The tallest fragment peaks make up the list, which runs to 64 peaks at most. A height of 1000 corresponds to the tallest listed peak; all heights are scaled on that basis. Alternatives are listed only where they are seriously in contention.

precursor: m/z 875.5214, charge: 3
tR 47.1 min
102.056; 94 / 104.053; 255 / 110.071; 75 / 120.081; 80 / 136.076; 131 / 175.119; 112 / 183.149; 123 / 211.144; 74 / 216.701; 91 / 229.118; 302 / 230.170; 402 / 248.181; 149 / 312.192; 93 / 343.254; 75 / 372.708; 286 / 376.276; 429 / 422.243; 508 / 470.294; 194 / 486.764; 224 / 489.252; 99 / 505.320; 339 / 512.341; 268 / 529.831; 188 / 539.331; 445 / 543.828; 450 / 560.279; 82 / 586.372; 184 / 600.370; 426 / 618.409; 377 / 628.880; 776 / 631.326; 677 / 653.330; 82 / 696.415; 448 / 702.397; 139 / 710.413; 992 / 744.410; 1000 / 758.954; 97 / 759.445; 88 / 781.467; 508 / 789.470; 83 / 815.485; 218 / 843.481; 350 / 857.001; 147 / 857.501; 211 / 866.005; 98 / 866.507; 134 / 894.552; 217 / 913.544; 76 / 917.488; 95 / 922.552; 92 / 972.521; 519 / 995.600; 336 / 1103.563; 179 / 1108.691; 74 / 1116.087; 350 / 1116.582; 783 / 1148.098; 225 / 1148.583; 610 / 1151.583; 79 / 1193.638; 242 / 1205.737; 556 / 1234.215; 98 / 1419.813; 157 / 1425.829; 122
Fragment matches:
- 376.276: y(1)
- 505.320: y(2)
- 618.409: y(3)
- 781.467: y(4)
- 894.552: y(5)
- 995.600: y(6)
- 1108.691: y(7)
- 1205.737: y(8)
- 1425.829: y(10)
- 470.294: b(4)²⁺
- 543.828: b(5)²⁺
- 600.370: b(6)²⁺
- 628.880: b(7)²⁺
- 1419.813: b(8)
- 710.413: b(8)²⁺
- 815.485: b(10)²⁺
- 866.005: b(11)²⁺
- 922.552: b(12)²⁺
- 857.001: b(11)-H2O²⁺
- 913.544: b(12)-H2O²⁺
- 183.149: internal-PI-CO
- 211.144: internal-PI
- 312.192: internal-PIT
- 102.056: immonium E
- 110.071: immonium H
- 120.081: immonium F
- 136.076: immonium Y
- 230.170: whole tag
- 857.501: b(11)-H2O²⁺ M+1
- 866.507: b(11)²⁺ M+1
First choice: [TMT6plex]-K[TMT6plex]HSQFIGYPITLYLEK[TMT6plex]
Estimated probability: 0.99
Modifications: a TMT 6/10/11-plex tag on the N-terminus, a TMT 6/10/11-plex tag on K1 and a TMT 6/10/11-plex tag on K16
Calculated mass: 2623.5346 Da
Precursor error: +2.9 ppm
Bonds covered: 12 of 15
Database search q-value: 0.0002
Precursor neutral mass: 2623.542 Da
Further peaks fit a co-eluting peptide: [TMT6plex]-SGDAAIVEMVPGK[TMT6plex]PM[Oxidation]C[Carbamidomethyl]VESFSQYPPLGR/4 at m/z 874.95, with y(1) 175.119, b(3) 489.252, y(5) 539.331, b(5) 631.326, y(6) 702.397, b(6) 744.410, b(7) 843.481, y(8) 917.488, b(8) 972.521, b(9) 1103.563, y(10) 1151.583

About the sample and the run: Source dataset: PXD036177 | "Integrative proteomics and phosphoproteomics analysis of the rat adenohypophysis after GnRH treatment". The specimen is from Rattus norvegicus. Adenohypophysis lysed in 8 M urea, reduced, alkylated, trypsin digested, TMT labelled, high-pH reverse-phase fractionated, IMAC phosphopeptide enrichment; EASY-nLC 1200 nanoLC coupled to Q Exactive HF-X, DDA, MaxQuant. Enzymatic digestion was performed using trypsin. Fragmentation = HCD.